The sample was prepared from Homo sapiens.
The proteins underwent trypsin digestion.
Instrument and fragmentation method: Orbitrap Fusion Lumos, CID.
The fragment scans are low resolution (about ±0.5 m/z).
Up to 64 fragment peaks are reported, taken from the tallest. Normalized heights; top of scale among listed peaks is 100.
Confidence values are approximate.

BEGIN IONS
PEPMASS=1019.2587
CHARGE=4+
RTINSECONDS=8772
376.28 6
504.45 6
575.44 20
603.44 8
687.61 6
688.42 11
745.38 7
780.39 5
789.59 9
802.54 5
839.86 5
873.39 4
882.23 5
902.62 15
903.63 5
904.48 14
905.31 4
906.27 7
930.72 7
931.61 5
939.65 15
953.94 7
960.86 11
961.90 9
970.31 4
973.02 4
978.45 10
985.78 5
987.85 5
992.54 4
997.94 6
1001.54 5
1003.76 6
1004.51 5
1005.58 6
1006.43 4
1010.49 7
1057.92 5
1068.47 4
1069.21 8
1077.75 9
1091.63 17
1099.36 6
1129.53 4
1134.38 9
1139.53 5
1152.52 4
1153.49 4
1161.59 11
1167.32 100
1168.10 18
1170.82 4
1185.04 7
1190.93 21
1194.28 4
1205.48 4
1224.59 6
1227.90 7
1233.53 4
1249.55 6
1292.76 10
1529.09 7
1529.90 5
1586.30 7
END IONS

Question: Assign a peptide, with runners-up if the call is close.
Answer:
* [TMT6plex]-EIMWINDC[Carbamidomethyl]EEEELLYDWSDK[TMT6plex]NTNIAQK[TMT6plex] - 0.99

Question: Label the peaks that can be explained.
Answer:
mz,ion
376.28,y(1)
504.45,y(2)
575.44,y(3)
603.44,b(3)
688.42,y(4)
789.59,b(4)
802.54,y(5)
882.23,y(11)++
902.62,b(5)
904.48,b(12)++
939.65,y(12)++
960.86,b(13)++
1077.75,y(14)++
1134.38,y(15)++
1167.32,b(24)+++
1249.55,b(17)++
1586.30,b(21)++

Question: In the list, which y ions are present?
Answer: y1, y2, y3, y4, y5, y11, y12, y14 and y15.

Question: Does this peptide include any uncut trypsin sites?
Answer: Missed cleavage count: 1; located after K20.